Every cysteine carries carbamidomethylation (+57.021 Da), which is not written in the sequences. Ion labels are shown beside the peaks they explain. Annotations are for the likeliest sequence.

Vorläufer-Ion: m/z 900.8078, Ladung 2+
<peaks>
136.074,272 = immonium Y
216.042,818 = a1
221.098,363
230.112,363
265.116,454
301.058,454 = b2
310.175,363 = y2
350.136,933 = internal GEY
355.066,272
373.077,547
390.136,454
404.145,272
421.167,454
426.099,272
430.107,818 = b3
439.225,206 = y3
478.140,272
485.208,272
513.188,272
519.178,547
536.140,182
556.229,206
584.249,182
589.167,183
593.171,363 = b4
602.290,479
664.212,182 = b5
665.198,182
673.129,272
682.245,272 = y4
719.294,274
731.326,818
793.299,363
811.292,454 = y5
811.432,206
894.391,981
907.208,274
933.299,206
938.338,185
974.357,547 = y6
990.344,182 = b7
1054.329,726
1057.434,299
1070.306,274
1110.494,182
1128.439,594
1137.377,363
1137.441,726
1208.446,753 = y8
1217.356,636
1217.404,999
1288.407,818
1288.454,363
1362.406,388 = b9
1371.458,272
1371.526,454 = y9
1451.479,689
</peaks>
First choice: Y(ph)GEYAYYEY(ph)EYK (tentative, 45%); else Y(ph)GEYAY(ph)YEYEYK (speculative, 30%); else Y(ph)GEYAYY(ph)EYEYK (speculative, 20%)
The peaks do not settle the modification site.
Precursor neutral mass: 1799.601 Da

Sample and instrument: Species: Klebsiella pneumoniae. Recorded for this sample: extract: phosphopeptide enrichment. Proteolysis: trypsin. Spectra were acquired on TripleTOF 5600.